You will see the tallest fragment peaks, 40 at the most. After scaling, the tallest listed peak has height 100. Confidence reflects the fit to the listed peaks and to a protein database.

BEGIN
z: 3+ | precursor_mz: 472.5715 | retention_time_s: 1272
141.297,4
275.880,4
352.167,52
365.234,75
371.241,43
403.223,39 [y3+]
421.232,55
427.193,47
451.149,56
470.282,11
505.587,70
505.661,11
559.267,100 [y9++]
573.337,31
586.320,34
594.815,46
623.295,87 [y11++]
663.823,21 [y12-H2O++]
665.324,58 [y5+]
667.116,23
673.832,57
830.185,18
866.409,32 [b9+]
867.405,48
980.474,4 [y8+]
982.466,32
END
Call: AVAGHVDTDFVER
Assignment confidence: confident
Alternatives: none
Modified residues: none | Molecular formula: C61H94N18O21 | Monoisotopic mass: 1414.6841 Da | Precursor mass error: +6.1 ppm | Intensity explained: 32% | Bonds covered: 6 of 12 | Protein match: Uncharacterized protein (CHLRE_17g721250v5, A0A2K3CQB1) | Protein's organism: Chlamydomonas reinhardtii | Precursor neutral mass: 1414.693 Da | Residues whose order the peaks leave open: A1-V2, A3-G4, V6-T8, V11-R13

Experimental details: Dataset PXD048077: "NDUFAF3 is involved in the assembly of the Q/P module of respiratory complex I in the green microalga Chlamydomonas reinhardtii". Derived from Chlamydomonas reinhardtii. The study asks how mitochondrial complex I, including the ferredoxin bridge and carbonic anhydrase domain, is assembled in Chlamydomonas reinhardtii, focusing on the assembly factor NDUFAF3. Mitochondria from a strain with C-terminally 3xFLAG-tagged NDUFAF3 were used for anti-FLAG immunoprecipitations, compared with wild-type mitochondria. Protein G immunoprecipitations with or without TYKY antibodies were also run, and interacting proteins were identified by mass spectrometry. Experimental condition: material: purified mitochondria; extract: immunoprecipitation eluate. Digested with trypsin. Data acquired on Q Exactive.